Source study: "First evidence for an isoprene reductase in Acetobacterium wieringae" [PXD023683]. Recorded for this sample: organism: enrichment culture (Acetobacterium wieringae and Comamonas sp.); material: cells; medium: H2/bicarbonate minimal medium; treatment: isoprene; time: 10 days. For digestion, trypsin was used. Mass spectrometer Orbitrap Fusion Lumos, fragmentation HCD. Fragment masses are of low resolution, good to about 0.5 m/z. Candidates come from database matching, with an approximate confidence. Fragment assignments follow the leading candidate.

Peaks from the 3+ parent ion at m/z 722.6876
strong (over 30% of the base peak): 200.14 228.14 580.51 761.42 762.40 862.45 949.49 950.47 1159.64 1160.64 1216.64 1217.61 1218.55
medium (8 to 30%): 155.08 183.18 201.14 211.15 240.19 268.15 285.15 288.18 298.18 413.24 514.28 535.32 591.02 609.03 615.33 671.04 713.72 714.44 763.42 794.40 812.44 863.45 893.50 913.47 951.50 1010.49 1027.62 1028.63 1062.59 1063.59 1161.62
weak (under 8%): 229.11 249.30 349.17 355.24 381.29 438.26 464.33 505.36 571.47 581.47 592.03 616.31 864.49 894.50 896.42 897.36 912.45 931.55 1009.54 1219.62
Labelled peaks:
ion	m/z
y2	288.18
y5	615.33
y6	714.44
y9	1027.62
y9^2+	514.28
b2	228.14
b3^2+	183.18
b10	1010.49
y8-H2O	912.45
y8-NH3	913.47
y9-H2O	1009.54
b2-NH3	211.15
b8-H2O	794.40
b9-H2O	893.50
a2	200.14
b8 or y7-NH3	812.44
y5 isotope	616.31
y9 isotope	1028.63
Candidate peptides:
  NIHMTGGTVVEPTDVPDDIR (90%)
Chemical formula: C91H148N26O33S | Monoisotopic mass: 2165.0423 Da | Intensity explained: 24% | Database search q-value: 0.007 | Neutral mass: 2165.041 Da